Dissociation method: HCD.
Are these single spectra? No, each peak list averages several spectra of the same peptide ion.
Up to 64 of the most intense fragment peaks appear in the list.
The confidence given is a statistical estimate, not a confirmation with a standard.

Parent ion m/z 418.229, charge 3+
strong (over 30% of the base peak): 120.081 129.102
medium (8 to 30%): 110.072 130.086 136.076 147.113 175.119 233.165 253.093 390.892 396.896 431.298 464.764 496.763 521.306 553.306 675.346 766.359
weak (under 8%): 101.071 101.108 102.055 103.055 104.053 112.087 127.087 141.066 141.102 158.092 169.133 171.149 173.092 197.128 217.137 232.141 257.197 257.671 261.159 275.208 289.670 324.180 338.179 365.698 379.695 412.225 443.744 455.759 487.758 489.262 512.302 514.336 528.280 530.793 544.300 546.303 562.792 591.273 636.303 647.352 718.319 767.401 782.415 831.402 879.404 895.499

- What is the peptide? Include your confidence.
  FLREEM[Oxidation]GVKK
Confidence: confident

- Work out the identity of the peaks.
  147.11 -> y1 +K, 275.21 -> y2 +K, 431.30 -> y4 +GV, 289.67 -> y5^2 +M[Oxidation], 496.76 -> y8^2 +REE, 553.31 -> y9^2 +L, 261.16 -> b2 +FL, 546.30 -> b4 +RE, 675.35 -> b5 +E, 338.18 -> b5^2, 879.40 -> b7 +M[Oxidation]G, 129.10 -> y1-H2O, 130.09 -> y1-NH3, 257.20 -> y2-H2O, 514.34 -> y5-CH4SO, 257.67 -> y5-CH4SO^2, 464.76 -> y8-CH4SO^2, 487.76 -> y8-H2O^2, 521.31 -> y9-CH4SO^2, 544.30 -> y9-H2O^2, 233.17 -> a2, 647.35 -> a5, 396.90 -> parent-CH4SO^3, 412.23 -> parent-H2O^3, 528.28 -> int(LREE), 101.11 -> imm. K, 102.06 -> imm. E, 104.05 -> imm. M, 112.09 -> imm. R-NH3, 120.08 -> imm. F